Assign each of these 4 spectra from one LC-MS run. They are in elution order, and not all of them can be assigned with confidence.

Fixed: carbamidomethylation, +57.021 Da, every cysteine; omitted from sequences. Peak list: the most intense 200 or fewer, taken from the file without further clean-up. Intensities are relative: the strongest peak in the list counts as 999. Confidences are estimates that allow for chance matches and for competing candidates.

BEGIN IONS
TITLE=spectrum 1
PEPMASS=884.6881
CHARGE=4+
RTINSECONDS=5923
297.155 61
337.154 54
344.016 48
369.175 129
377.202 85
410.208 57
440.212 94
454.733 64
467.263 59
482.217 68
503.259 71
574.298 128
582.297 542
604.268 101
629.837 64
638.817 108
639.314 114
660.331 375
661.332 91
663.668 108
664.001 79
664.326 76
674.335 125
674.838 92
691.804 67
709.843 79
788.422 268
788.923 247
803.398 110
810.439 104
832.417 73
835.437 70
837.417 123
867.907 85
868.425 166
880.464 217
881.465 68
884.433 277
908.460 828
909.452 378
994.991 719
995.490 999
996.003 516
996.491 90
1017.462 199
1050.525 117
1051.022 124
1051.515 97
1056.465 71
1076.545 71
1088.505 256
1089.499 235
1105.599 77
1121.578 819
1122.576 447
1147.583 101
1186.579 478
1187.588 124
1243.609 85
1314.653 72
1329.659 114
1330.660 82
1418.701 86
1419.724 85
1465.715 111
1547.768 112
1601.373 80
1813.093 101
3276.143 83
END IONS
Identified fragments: y3 +TEK (377.202); y5 +PW (660.331); y7 +TA (832.417); y10 +PEQ (1186.579); y13 +AAH (1465.715); y18 2+ (994.991); y18 3+ (663.668); b5 (467.263); b6 +D (582.297); b9 +PTG (837.417); b10 +A (908.460); b10 2+ (454.733); b11 2+ +P (503.259); b12 +A (1076.545); b13 +A (1147.583); b13 2+ (574.298); b14 2+ +E (638.817); b15 2+ +A (674.335); b16 +A (1418.701); b16 2+ (709.843); y14-NH3 (1547.768); y19-NH3 2+ (1050.525); b9-H2O 2+ (410.208); b15-H2O (1329.659); a10 (880.464); precursor 4+ (884.433); int(AQP) (297.155); int(PAAE) (369.175); int(PAAEA) (440.212); b14 2+ isotope (639.314); y5 isotope (661.332); y18 3+ isotope (664.001); b15 2+ isotope (674.838); a10 isotope (881.465); y18 2+ isotope (995.490); y19-NH3 2+ isotope (1051.022); y19-NH3 2+ 2nd isotope (1051.515); y10 isotope (1187.588); b15-H2O isotope (1330.660)
Peptide call: ARPAADPTGAPAAEAAQPQAQVAAHPEQTAPWTEK at M+1, leaning, 65%; ARPAADPTGAPAAEAAQ[Deamidated]PQAQVAAHPEQTAPWTEK, doubtful, 10%; ARPAADPTGAPAAEAAQPQAQ[Deamidated]VAAHPEQTAPWTEK, doubtful, 5%; ARPAADPTGAPAAEAAQPQ[Deamidated]AQVAAHPEQTAPWTEK, doubtful, 5%

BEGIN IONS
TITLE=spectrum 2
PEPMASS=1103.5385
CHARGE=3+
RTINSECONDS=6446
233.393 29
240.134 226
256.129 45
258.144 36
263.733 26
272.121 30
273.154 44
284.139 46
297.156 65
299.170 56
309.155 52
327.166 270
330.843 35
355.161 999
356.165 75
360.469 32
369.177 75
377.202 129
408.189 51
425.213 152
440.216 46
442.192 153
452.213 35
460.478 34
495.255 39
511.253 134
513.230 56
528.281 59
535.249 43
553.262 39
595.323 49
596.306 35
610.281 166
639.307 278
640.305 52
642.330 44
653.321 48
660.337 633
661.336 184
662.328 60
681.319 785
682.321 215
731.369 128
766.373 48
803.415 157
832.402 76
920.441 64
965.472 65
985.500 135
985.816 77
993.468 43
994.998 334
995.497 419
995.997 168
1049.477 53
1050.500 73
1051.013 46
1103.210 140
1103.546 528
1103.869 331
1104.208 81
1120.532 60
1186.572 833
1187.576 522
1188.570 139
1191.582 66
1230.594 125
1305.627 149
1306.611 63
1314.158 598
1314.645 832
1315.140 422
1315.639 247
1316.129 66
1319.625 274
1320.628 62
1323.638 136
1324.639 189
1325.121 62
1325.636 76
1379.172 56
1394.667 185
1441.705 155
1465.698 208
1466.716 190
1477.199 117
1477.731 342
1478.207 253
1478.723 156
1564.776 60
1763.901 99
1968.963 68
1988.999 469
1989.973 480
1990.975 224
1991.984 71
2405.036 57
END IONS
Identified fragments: y3 +TEK (377.202); y5 +PW (660.337); y6 +A (731.369); y10 (1186.572); y11 +H (1323.638); y11 2+ (662.328); y12 +A (1394.667); y13 +A (1465.698); y14 +V (1564.776); y16 +AQ (1763.901); y18 +PQ (1988.999); y18 2+ (994.998); y25 2+ (1314.158); y29 2+ (1477.199); b3 +PAA (240.134); b4 +D (355.161); b5 +P (452.213); b6 +T (553.262); b7 +G (610.281); b8 +A (681.319); b11 +PAA (920.441); b12 +E (1049.477); b13 +A (1120.532); b14 +A (1191.582); b15 +Q (1319.625); b28 2+ (1324.639); y2-H2O (258.144); y5-H2O (642.330); y11-H2O (1305.627); y11-NH3 (1306.611); y11-H2O 2+ (653.321); y19-NH3 2+ (1050.500); b6-H2O (535.249); a4 (327.166); precursor 3+ (1103.210); int(PTG) (256.129); int(PW) (284.139); int(AQP) (297.156); int(AQV) (299.170); int(PAAE) (369.177); int(AQPQ) (425.213); int(PAAEA) (440.216); int(PTGAPA) (495.255); int(PAAEAA) (511.253); int(PQAQVA) (595.323); b4 isotope (356.165); y5 isotope (661.336); b8 isotope (682.321); y18 2+ isotope (995.497); y18 2+ 2nd isotope (995.997); precursor 3+ isotope (1103.546); y10 isotope (1187.576); y10 2nd isotope (1188.570); b15 isotope (1320.628)
Peptide call: PAADPTGAPAAEAAQPQAQVAAHPEQTAPWTEK at M+1, fairly confident, 90%
Molecular formula: C144H219N41O49; Share of listed intensity explained: 65%

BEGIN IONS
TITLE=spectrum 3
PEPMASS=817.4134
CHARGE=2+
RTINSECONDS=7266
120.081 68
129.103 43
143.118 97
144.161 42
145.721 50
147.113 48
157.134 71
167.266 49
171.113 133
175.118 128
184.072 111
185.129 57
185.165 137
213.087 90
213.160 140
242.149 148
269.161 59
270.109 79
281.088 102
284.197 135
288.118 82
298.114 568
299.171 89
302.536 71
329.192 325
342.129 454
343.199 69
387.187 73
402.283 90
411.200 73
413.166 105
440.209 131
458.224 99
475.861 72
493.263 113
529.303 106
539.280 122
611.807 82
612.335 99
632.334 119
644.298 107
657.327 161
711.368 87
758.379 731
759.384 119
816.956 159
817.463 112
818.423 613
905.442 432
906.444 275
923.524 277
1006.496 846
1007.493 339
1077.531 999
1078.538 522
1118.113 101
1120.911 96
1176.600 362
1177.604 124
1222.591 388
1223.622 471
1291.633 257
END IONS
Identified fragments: y1 +R (175.118); y3 +PG (329.192); y7 (657.327); y8 +T (758.379); y9 +F (905.442); y10 +T (1006.496); y11 +A (1077.531); y12 +V (1176.600); y13 +D (1291.633); b2 +GL (171.113); b3 +A (242.149); b4 +T (343.199); b5 +D (458.224); b5-H2O (440.209); b8-H2O (711.368); a2 (143.118); int(LA-CO) (157.134); int(LA) (185.129); int(ATD-H2O) (270.109); int(ATD) (288.118); int(ATDV) (387.187); Imm-F (120.081); y8 isotope (759.384); y9 isotope (906.444); y10 isotope (1007.493); y11 isotope (1078.538); y12 isotope (1177.604)
Peptide call: GLATDVATFTQ[Deamidated]GAAPGR, confident, 99%
Molecular formula: C70H112N20O25; Share of listed intensity explained: 55%

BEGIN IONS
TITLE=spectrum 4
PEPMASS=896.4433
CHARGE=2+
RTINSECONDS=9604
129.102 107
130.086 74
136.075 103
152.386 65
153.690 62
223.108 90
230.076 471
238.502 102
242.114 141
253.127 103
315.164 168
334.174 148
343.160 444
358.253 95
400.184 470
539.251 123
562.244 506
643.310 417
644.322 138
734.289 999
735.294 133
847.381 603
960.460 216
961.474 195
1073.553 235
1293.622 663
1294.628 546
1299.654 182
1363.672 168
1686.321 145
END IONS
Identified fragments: y5 (562.244); y7 +GD (734.289); y8 +I (847.381); y9 +L (960.460); y10 +L (1073.553); y12 +GY (1293.622); b2 +ND (230.076); b3 +L (343.160); b4 +G (400.184); y1-H2O (129.102); y1-NH3 (130.086); b6-NH3 (539.251); a3 (315.164); int(GYL) (334.174); Imm-Y (136.075); y7 isotope (735.294); y12 isotope (1294.628)
Peptide call: NDLGVGYLLIGDN[Deamidated]DNAK, leaning, 70%; NDLGVGYLLIGDNDN[Deamidated]AK, doubtful, 25%

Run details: The sample analysed here came from Homo sapiens. Experimental condition: material: omental adipose tissue; method: label-free, Q Exactive. Cleavage enzyme: trypsin. Fragmentation by HCD.